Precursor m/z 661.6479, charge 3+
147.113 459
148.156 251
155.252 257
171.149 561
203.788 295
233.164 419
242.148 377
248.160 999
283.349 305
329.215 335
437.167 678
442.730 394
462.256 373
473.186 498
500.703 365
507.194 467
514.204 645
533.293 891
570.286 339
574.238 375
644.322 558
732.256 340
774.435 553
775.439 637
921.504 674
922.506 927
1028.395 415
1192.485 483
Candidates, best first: {"QDNGHHSNATFIQADVTK": "very likely"}
Mods: none
Formula: C83H127N27O30
Calculated monoisotopic mass: 1981.9242 Da
Mass error: -1.2 ppm
Intensity explained: 46%
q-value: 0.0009
Annotation: y1 (147.113); y2 (248.160); y4 (462.256); y5 (533.293); y7 (774.435); y8 (921.504); y3-H2O (329.215); y6-NH3 (644.322); b8-NH3(2+) (437.167); b11-NH3 (1192.485); int(IQ) (242.148)

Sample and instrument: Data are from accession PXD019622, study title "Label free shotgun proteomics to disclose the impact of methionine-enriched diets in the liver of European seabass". Origin (species): Dicentrarchus labrax. Proteins were subjected to digestion with trypsin. Acquired on Q Exactive.